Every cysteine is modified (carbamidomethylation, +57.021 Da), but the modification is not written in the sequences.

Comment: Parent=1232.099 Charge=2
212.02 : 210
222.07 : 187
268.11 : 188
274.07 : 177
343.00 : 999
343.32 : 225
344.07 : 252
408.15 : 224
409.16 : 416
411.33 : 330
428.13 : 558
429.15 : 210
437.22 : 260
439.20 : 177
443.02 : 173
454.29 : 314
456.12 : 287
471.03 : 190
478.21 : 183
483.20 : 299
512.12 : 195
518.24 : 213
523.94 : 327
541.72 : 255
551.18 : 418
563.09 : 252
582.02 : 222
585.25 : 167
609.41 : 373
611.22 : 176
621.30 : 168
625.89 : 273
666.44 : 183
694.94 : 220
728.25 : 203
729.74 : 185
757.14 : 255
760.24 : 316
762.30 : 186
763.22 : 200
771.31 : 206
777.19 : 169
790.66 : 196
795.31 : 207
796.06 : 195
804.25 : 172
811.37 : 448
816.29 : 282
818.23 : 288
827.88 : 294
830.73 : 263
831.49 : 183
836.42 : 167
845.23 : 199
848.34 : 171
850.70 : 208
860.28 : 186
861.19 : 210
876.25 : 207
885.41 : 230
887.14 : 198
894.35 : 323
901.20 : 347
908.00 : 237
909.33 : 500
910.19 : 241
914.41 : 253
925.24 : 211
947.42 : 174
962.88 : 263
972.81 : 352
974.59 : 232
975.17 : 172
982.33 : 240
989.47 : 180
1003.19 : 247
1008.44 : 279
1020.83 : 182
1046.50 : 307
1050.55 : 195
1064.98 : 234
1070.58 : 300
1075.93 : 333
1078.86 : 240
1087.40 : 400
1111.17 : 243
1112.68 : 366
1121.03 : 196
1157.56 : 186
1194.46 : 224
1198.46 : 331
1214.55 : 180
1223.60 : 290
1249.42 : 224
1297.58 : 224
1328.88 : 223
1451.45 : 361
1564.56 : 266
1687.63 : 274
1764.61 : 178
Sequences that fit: {"MPNIPVTIFANQEVNEQEFDK": "highly likely"}
Mods: none | Elemental formula: C109H167N27O36S | Explained intensity: 18% | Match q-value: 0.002 | Observed mass: 2462.183 Da | Residues the ladder does not order: M1-N3, P5-N11, Q12-E13, Q17-E18, F19-K21
Interpreted peaks: 343.00 b3, 409.16 y3, 428.13 a4, 439.20 b4-NH3, 456.12 b4, 666.44 y5, 777.19 y6-H2O, 795.31 y6, 848.34 b8-H2O, 909.33 y7, 910.19 y7 isotope, 1008.44 y8, 1198.46 b11

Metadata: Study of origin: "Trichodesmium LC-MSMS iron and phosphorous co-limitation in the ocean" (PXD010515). Organism of origin: Trichodesmium erythraeum IMS101. Experimental condition: strain: IMS101. Digestion enzyme: trypsin. Source instrument: Orbitrap Fusion. Low-resolution MS/MS; allow 0.5 m/z on fragment masses.